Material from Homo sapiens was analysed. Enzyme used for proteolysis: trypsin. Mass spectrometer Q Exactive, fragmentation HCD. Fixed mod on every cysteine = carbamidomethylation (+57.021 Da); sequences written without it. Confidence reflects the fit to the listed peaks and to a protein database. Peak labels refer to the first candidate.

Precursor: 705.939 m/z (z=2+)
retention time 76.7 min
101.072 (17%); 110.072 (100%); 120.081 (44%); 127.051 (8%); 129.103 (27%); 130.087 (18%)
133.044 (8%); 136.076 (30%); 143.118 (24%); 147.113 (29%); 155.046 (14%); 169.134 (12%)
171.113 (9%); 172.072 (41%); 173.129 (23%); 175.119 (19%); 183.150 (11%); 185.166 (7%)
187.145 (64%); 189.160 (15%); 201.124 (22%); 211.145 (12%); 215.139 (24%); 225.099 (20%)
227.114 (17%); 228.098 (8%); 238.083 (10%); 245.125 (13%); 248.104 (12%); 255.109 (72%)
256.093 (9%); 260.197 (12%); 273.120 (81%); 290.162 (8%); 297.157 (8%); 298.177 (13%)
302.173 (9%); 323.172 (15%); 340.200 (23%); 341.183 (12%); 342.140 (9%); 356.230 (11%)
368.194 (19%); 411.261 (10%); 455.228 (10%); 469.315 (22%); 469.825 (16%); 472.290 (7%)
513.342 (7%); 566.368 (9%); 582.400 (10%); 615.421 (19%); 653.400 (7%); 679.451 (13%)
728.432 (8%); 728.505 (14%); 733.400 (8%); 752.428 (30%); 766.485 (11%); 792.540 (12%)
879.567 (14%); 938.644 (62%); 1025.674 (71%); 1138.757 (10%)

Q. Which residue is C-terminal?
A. Lysine (K)

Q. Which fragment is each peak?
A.
ion	m/z
y1	147.113
y2	260.197
y4	615.421
y5	728.505
y7	938.644
y7^2	469.825
y8	1025.674
y8^2	513.342
y9	1138.757
b2	172.072
b3	273.120
y1-H2O	129.103
y1-NH3	130.087
b2-NH3	155.046
b3-H2O	255.109
b3-NH3	256.093
b4-H2O	368.194
b5-H2O	455.228
a3	245.125
int ISP	298.177
int TIS	302.173
int ISPI	411.261
int IIK(+114.04)	469.315
int PIIK(+114.04)	566.368
int IIK(+114.04)L	582.400
int PIIK(+114.04)L	679.451
int PIIK(+114.04)LL	792.540

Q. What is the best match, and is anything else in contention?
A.
1. GNTISPIIK(+114.04)LLK [99%]